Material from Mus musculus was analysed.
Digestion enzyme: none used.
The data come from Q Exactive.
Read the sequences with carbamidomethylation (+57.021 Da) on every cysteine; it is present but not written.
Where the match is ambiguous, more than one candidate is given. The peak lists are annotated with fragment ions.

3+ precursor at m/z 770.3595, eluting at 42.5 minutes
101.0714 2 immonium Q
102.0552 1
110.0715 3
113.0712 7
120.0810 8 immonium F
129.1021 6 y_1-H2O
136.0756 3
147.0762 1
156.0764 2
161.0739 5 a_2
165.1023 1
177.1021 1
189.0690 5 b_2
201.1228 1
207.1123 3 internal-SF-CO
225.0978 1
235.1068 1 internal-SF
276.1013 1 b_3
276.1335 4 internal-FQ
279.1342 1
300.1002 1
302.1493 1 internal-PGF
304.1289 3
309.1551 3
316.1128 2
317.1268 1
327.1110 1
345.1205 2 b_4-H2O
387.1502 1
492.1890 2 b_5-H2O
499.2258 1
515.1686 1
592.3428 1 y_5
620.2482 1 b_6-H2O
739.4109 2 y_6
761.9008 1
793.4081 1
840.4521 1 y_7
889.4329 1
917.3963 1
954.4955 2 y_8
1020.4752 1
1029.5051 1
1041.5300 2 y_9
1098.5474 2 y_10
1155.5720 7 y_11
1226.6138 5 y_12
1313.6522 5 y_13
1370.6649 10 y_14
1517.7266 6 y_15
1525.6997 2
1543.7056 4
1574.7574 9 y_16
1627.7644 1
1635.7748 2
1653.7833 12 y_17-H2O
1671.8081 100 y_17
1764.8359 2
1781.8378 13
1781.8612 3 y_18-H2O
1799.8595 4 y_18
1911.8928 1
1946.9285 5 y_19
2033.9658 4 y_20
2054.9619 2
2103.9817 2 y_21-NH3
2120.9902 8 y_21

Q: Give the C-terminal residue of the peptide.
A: It is lysine (K).

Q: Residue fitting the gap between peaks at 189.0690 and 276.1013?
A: The gap equals 87.0323 and corresponds to serine (S), which has a residue mass of 87.0320.

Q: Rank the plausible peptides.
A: GMSSFQPGFGSAGGSNTFSRTTK
Confidence: 0.99

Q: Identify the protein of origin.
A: Keratin, type II cytoskeletal 8 (Krt8, P11679), residues 444 to 466.

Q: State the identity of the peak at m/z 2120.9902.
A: m/z 2120.9902 corresponds to y_21, i.e. the last 21 residues (SSFQPGFGSAGGSNTFSRTTK), charge 1+.

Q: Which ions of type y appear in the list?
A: y5, y6, y7, y8, y9, y10, y11, y12, y13, y14, y15, y16, y17, y18, y19, y20 and y21.